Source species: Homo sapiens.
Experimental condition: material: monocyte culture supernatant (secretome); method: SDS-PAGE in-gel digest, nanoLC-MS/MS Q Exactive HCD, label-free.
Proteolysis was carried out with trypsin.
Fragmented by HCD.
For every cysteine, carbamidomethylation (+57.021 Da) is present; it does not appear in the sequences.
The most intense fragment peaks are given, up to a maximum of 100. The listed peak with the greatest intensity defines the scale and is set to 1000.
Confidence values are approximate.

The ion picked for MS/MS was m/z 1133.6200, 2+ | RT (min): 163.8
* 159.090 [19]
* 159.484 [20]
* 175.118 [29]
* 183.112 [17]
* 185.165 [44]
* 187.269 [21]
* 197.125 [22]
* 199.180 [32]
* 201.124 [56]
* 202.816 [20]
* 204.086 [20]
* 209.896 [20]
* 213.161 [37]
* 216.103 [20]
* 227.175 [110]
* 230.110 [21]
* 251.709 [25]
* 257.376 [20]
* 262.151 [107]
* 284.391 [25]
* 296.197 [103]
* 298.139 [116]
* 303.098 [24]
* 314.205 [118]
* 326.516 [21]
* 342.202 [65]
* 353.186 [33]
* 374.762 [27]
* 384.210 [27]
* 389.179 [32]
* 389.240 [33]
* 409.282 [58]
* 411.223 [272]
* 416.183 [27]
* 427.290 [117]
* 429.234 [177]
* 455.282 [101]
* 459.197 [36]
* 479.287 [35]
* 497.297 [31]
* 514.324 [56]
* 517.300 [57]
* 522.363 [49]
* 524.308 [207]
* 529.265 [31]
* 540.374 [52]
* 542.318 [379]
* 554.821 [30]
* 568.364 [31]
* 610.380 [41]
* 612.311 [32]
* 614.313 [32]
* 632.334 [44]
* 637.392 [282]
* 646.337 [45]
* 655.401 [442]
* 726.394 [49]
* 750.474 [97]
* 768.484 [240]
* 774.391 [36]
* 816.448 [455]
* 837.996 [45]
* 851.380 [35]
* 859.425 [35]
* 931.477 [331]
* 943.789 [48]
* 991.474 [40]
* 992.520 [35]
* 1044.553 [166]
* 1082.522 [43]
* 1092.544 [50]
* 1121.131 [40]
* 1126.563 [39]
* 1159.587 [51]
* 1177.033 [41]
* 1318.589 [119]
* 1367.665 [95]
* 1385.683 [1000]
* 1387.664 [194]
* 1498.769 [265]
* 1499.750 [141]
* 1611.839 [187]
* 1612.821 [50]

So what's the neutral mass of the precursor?
M = (m/z − 1.00728) × 2 = 2265.225 Da.

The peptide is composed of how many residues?
20 residues in total.

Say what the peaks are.
389.240 y3 +LEK, 517.300 y4 +Q, 646.337 y5 +E, 816.448 y7 +GL, 931.477 y8 +N[Deamidated], 1044.553 y9 +I, 1159.587 y10 +D, 1385.683 y12 +PE, 1498.769 y13 +L, 1611.839 y14 +L, 429.234 b4, 542.318 b5 +L, 655.401 b6 +I, 768.484 b7 +L, 1367.665 y12-H2O, 298.139 b3-H2O, 411.223 b4-H2O, 524.308 b5-H2O, 637.392 b6-H2O, 750.474 b7-H2O, 201.124 a2, 514.324 a5, 199.180 int. LL-CO, 227.175 int. LL, 296.197 int. LSL-H2O, 314.205 int. LSL, 427.290 int. LSLL

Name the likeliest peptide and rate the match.
DLSLLILLPEDIN[Deamidated]GLEQLEK
Est. probability: 99%

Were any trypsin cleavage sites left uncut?
Missed sites: 0.

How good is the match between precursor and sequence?
We calculate m/z 1133.6250, so the error is -4.5 ppm.